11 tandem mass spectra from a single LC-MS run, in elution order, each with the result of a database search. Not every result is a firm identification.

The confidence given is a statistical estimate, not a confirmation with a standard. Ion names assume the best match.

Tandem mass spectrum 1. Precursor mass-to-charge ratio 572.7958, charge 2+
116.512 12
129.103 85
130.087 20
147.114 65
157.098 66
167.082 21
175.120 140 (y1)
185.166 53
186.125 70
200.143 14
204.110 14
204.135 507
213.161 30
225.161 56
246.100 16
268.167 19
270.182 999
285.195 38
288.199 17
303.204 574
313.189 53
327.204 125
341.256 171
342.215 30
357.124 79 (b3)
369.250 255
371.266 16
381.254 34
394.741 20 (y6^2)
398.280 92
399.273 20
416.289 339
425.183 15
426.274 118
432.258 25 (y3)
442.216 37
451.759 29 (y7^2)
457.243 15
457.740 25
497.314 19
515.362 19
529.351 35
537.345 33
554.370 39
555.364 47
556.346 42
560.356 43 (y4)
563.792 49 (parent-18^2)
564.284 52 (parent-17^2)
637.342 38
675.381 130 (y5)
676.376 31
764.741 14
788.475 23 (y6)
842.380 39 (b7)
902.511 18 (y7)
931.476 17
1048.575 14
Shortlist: {"(pyro)-QMNIDKEKR": 0.90}
Organism: Methanococcus maripaludis | Order not shown by the fragments: Q1-M2

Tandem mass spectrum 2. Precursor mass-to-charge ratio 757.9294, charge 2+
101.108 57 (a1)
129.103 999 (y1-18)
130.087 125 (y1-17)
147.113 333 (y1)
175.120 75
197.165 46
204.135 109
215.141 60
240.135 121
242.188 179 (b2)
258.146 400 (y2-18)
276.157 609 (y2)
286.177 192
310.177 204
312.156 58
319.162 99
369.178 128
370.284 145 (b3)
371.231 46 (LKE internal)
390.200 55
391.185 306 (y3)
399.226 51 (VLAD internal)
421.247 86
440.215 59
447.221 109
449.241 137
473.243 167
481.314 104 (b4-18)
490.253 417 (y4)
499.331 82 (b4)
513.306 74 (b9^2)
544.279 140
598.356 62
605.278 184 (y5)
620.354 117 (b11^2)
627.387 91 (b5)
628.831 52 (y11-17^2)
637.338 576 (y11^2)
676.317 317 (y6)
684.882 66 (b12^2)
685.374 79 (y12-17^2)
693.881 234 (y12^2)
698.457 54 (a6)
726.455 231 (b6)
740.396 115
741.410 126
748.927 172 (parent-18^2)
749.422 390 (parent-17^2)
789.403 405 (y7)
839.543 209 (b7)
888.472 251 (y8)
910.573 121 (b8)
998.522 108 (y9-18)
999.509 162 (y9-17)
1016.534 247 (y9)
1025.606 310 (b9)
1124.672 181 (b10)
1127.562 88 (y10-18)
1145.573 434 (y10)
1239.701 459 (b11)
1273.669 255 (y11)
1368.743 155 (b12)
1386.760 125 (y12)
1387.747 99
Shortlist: {"KLKEQVLADVDEK": 0.99}
Organism: Nitratidesulfovibrio vulgaris | Order not shown by the fragments: none

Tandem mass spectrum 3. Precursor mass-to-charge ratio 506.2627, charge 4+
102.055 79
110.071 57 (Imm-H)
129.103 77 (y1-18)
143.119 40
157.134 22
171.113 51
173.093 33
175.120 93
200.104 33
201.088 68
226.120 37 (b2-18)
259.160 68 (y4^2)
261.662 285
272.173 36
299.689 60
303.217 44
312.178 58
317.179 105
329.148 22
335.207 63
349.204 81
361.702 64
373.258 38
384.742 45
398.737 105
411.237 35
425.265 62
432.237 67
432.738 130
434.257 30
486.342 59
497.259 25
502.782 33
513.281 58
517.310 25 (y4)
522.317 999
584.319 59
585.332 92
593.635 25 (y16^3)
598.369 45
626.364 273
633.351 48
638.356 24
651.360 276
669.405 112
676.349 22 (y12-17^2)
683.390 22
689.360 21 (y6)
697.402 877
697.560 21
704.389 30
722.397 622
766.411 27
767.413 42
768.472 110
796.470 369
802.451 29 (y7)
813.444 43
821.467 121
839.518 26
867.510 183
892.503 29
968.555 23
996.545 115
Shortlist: {"DKPNQAQAMHVIGDVRDK": 0.60, "another sequence or form": 0.40}
Probable co-eluting peptide: IREGGLAVAEPLHR (3+), giving y1 at 175.12, y2 at 312.18, y3 at 425.27, b5 at 513.28, y4 at 522.32, b6 at 626.36, y5 at 651.36, b7 at 697.40, y6 at 722.40, b8 at 796.47, y7 at 821.47, b9 at 867.51, y8 at 892.50, b10 at 996.55

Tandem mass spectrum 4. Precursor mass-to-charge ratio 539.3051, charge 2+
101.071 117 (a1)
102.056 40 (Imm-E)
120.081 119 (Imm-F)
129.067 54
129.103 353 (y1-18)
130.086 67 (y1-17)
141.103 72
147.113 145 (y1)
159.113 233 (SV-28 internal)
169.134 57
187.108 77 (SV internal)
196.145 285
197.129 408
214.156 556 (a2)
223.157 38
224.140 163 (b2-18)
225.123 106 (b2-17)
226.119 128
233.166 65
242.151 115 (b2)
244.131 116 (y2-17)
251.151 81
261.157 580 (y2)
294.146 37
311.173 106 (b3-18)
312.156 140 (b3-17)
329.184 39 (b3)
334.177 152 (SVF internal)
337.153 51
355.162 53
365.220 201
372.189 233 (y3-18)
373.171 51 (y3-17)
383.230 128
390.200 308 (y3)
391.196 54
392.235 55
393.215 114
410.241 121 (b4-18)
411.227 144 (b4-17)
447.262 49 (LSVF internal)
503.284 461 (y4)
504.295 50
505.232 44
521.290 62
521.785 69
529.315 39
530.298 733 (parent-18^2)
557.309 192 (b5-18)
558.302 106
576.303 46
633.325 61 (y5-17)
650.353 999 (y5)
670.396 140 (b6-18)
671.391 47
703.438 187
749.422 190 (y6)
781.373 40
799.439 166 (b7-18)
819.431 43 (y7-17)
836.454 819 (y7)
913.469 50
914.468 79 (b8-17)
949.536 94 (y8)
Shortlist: {"QLSVFLENK": 0.50, "QISVFLENK": 0.50}
The I/L forms fit the peaks equally well.

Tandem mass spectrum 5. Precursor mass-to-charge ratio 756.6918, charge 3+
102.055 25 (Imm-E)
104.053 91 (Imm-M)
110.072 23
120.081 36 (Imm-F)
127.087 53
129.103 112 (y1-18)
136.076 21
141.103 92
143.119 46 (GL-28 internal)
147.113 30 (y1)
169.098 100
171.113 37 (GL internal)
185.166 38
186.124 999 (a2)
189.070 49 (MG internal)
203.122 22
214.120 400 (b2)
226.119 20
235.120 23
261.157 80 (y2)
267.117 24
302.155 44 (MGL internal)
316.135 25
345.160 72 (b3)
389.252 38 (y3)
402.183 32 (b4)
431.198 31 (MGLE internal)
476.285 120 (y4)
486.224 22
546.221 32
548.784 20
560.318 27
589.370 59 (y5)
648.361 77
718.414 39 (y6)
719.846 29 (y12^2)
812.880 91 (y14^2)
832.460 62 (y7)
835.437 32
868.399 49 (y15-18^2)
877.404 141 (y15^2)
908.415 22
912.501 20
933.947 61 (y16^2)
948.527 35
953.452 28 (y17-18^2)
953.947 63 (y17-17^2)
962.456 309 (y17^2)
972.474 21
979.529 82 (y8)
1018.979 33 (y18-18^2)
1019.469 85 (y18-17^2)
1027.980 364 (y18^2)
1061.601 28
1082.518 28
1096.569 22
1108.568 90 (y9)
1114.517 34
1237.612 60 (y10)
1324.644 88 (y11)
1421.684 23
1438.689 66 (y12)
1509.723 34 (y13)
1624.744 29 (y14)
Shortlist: {"NVMGLEDANSEEFNELSKNK": 0.99}
Organism: Nitratidesulfovibrio vulgaris | Order not shown by the fragments: N1-V2

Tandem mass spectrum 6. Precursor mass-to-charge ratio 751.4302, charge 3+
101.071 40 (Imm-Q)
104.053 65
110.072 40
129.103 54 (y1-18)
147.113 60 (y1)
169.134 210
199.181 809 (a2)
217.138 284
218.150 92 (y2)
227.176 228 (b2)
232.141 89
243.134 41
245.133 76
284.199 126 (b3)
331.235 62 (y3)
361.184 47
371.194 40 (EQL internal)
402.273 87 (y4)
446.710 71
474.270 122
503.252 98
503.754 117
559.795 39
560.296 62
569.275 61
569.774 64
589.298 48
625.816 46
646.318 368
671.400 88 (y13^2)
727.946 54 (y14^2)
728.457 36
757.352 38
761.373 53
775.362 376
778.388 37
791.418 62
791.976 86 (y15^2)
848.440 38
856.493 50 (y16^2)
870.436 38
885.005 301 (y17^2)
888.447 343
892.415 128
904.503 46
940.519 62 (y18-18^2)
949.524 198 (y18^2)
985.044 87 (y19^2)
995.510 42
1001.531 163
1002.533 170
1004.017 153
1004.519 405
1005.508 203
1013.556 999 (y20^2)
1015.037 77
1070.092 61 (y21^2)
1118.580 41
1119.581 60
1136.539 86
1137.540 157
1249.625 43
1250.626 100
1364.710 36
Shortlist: {"LIGAEGEQLGIISRNDAIALAK": 0.99}
Organism: Nitratidesulfovibrio vulgaris | Order not shown by the fragments: G10-I18
Probable co-eluting peptide: IMPGIHQNGGMIIIEGDIEGR (3+), giving y2 at 232.14, b2 at 245.13, y3 at 361.18, y4 at 474.27, y5 at 589.30, y6 at 646.32, y7 at 775.36, y8 at 888.45, y9 at 1001.53, b11 at 1136.54, b12 at 1249.63

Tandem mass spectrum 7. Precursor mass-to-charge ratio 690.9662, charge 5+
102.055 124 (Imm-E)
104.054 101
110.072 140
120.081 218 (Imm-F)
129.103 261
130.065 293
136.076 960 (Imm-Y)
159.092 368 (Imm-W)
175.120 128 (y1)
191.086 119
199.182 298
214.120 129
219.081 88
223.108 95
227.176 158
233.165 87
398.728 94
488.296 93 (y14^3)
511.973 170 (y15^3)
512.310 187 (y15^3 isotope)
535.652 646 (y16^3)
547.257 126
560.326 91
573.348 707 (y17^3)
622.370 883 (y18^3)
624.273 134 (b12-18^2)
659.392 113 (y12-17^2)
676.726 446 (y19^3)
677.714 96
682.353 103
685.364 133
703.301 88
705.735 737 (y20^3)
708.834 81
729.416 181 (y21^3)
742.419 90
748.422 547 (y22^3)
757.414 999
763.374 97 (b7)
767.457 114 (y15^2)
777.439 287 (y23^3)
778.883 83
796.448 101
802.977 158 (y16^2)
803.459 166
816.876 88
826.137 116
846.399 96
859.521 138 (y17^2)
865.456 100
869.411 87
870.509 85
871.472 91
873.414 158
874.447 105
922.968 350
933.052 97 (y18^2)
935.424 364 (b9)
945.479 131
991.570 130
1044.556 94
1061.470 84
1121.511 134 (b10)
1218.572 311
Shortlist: {"AGSYRVEGDWSGASYFLAAGAVGPRPVRVEGLR": 0.90}
Organism: Nitratidesulfovibrio vulgaris | Order not shown by the fragments: A1-E7, G8-D9, G20-L32

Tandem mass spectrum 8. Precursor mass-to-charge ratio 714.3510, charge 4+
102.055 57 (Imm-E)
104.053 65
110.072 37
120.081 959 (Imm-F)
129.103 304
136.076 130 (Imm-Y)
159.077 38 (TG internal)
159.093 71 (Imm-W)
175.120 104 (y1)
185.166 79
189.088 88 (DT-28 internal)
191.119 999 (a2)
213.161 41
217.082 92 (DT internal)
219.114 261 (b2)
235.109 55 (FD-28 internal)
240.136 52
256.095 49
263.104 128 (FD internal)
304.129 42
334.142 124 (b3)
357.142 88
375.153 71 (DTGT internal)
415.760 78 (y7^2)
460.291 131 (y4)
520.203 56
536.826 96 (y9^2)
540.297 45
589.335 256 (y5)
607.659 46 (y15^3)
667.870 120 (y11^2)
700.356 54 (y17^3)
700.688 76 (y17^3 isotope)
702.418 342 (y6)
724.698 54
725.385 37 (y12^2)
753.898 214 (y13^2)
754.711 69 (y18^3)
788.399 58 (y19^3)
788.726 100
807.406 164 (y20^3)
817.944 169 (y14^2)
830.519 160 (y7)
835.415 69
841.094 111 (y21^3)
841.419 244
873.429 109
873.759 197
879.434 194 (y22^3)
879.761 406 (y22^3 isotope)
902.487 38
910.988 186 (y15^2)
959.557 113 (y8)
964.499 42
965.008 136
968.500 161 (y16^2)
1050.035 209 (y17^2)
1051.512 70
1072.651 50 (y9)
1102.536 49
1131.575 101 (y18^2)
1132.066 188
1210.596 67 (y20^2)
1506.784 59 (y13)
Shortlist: {"AFDTGTYYDWKGDFDLEKLEATIR": 0.99}
Organism: Nitratidesulfovibrio vulgaris | Order not shown by the fragments: A1-F2, F14-D15, A21-I23

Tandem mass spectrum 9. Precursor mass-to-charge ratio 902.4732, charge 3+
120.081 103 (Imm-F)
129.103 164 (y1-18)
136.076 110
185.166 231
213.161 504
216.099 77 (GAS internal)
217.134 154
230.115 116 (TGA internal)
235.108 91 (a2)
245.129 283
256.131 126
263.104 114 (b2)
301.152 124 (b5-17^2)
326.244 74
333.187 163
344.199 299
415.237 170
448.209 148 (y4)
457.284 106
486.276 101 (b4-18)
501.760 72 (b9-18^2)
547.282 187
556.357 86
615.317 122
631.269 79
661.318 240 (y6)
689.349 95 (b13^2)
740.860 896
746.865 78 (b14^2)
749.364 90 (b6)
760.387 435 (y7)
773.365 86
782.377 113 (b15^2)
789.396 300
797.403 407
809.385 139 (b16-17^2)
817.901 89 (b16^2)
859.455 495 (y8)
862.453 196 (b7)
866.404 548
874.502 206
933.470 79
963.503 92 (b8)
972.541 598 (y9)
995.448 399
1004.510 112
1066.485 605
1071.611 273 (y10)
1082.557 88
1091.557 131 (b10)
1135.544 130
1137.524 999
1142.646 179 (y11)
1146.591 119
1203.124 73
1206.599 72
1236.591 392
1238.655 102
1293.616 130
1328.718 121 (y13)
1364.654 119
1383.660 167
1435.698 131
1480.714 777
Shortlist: {"DFIKNMITGASQADAAVLVVNVDDAK": 0.99}
Organism: Methanococcus maripaludis | Order not shown by the fragments: D1-F2, I3-M6, G9-A10, S11-A13, N21-V22, D23-K26
Probable co-eluting peptide: SPAIAASAMATVDELSGGR (2+), giving b3 at 256.13, y9 at 933.47, y10 at 1004.51, y11 at 1135.54, y13 at 1293.62, y14 at 1364.65, y15 at 1435.70

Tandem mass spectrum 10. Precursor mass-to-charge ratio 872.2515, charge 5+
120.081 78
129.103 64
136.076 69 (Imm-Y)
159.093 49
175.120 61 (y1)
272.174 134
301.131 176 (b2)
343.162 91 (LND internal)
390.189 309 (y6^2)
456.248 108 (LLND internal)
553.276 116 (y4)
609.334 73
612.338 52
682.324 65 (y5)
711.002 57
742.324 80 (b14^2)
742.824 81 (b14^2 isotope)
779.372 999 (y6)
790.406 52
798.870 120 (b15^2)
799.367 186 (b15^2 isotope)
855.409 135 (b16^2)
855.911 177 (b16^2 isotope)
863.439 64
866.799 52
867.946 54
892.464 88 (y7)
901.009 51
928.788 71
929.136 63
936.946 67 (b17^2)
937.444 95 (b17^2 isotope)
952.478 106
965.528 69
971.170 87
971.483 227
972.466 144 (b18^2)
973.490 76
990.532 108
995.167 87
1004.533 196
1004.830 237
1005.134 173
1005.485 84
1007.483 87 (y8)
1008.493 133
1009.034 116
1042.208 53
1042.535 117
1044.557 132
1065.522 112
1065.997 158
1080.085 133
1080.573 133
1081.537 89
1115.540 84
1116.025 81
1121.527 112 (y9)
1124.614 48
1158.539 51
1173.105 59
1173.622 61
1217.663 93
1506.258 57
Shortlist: {"YHPHPEGGGIDHDAILYAADVLGDRLAGVLLNDLPESYQR": 0.90}
Organism: Nitratidesulfovibrio vulgaris | Order not shown by the fragments: Y1-H2, P3-A14, A19-L31, S37-Q39

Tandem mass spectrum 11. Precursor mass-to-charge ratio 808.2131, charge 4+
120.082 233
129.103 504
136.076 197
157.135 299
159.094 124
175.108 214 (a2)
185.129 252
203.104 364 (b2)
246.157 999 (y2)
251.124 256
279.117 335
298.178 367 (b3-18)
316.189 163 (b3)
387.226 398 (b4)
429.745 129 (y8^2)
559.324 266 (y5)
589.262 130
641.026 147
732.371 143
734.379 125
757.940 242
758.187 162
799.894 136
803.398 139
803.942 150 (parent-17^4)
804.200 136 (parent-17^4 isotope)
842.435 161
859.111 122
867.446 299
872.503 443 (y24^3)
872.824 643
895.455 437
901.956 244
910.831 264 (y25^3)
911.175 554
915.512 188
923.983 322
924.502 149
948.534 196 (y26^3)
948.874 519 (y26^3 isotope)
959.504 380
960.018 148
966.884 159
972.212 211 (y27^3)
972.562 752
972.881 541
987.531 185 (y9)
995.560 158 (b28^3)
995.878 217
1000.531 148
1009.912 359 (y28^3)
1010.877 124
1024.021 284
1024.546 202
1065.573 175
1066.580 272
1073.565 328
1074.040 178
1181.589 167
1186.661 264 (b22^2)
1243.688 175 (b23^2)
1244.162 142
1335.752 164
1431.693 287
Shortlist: {"TTIAIDPVTRIEGHLKAEVVVENGKVVDAR": 0.90}
Organism: Nitratidesulfovibrio vulgaris | Order not shown by the fragments: P7-V21, G24-K25, V26-D28, A29-R30

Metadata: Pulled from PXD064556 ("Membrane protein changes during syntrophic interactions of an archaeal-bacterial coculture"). Species in the dataset: Nitratidesulfovibrio vulgaris str. Hildenborough and Methanococcus maripaludis S2. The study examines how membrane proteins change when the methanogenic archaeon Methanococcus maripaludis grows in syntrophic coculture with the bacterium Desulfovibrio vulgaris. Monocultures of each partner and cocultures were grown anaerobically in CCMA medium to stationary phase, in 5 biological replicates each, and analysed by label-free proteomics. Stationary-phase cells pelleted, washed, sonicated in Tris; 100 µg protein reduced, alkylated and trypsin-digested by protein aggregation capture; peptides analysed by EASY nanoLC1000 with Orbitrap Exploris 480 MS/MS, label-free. Sample details: material: whole cells; medium: CCMA medium, anaerobic, 37 °C; time: stationary phase. Proteins were proteolysed with trypsin. These are HCD spectra acquired on Orbitrap Exploris 480.